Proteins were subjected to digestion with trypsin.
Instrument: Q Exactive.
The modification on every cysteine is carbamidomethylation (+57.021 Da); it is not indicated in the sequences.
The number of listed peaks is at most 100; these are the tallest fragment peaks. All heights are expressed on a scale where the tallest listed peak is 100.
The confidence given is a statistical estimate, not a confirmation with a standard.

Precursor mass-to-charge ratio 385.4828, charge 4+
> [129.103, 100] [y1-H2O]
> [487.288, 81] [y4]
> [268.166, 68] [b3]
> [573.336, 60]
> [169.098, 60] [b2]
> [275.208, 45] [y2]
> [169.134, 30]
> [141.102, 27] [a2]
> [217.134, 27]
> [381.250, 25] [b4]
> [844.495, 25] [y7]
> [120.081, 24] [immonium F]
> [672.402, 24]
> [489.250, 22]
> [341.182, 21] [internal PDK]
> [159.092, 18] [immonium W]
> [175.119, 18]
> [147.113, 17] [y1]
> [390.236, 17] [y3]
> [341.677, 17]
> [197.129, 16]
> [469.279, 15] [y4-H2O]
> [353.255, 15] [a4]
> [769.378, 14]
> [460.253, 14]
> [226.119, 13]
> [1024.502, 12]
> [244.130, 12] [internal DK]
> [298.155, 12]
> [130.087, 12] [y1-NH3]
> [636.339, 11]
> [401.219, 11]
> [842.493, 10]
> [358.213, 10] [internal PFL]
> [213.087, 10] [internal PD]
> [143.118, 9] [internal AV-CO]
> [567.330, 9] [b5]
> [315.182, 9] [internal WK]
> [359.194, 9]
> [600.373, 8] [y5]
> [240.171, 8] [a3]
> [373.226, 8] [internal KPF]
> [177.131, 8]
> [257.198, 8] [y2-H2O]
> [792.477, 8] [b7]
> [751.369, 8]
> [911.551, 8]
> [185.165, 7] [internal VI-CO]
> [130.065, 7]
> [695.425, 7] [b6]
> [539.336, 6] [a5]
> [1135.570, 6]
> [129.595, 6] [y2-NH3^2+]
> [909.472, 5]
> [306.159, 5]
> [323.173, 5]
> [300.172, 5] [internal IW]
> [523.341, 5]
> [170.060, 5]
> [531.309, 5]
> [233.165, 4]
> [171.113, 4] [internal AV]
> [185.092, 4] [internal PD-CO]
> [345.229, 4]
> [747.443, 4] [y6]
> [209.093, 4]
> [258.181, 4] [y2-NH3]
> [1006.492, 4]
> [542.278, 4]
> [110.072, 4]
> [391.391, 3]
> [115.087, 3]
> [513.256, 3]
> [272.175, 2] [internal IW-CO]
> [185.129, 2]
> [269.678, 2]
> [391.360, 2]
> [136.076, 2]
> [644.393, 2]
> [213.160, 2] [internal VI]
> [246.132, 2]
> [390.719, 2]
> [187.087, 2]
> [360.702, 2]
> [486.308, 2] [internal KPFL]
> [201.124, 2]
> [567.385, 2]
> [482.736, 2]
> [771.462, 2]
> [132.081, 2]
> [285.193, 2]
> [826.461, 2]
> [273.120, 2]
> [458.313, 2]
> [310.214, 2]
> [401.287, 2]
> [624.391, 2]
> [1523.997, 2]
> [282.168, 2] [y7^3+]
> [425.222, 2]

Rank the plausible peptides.
* PAVIWKPFLPDKK - almost certain, 99%

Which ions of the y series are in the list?
y1, y2, y3, y4, y5, y6 and y7.

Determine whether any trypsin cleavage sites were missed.
The enzyme failed to cut after K12, giving a count of 1.

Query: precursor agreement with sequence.
The calculated m/z comes out at 385.4828, for an error of 0.0 ppm.